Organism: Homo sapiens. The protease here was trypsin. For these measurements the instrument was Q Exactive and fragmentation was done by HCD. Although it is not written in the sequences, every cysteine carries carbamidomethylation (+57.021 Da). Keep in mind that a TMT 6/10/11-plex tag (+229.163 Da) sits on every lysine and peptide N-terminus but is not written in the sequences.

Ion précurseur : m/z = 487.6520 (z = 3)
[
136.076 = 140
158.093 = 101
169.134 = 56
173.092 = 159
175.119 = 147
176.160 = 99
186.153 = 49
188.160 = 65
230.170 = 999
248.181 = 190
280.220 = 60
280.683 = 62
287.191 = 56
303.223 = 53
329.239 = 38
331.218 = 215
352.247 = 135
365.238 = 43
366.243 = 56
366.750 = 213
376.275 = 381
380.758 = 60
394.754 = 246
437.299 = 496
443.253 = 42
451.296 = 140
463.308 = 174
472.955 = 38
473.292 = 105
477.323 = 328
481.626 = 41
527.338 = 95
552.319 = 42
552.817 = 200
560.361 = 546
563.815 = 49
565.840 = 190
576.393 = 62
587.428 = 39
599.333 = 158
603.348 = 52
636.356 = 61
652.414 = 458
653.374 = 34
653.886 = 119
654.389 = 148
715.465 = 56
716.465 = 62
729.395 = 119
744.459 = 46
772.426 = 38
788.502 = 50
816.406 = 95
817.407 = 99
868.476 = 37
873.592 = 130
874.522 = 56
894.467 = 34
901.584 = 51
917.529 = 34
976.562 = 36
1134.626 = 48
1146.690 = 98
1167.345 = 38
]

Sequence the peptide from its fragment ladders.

The neutral mass of the precursor (m/z 487.6520, 3+) is 1459.934 Da.

In the y series, reading runs from the C-terminus and begins at water plus a proton (19.018):
y1 376.275: +357.257 = K(+229.16)
y2 463.308: +87.033 = S
y3 560.361: +97.053 = P
y(n) 874.522: +314.161 = an unresolved gap
Difference between MH+ and the last y ion: 586.42 = K(+229.16) with the terminal +229.16

Reading the b ions from the N-terminus, with a proton (1.007) as the start:
b1 587.428: +586.421 = K(+229.16) with the terminal +229.16
b(n) 788.502: +201.074 = possibly N + S (order not shown)
b(n) 901.584: +113.082 = L/I
Mass difference, last b ion to MH+ minus H2O: 541.35 = an unresolved gap

The steps fix K<gap 201.074>LPSK, where a mass stands for residues that they leave open. Mass does not tell L from I, so L stands for either.

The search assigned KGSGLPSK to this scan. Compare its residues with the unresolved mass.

- GSG: calculated 201.075, observed 201.074
Calculated mass 1459.933 Da; observed 1459.934 Da.

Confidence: 99%
Ions assigned: 230.170 is cleaved tag, 560.361 is y(3), 376.275 is y(1), 394.754 is b(4)++, 463.308 is y(2), 451.296 is b(5)++, 873.592 is a(5), 280.683 is y(3)++, 366.243 is b(3)++, 874.522 is y(7), 901.584 is b(5), 788.502 is b(4), 587.428 is b(1)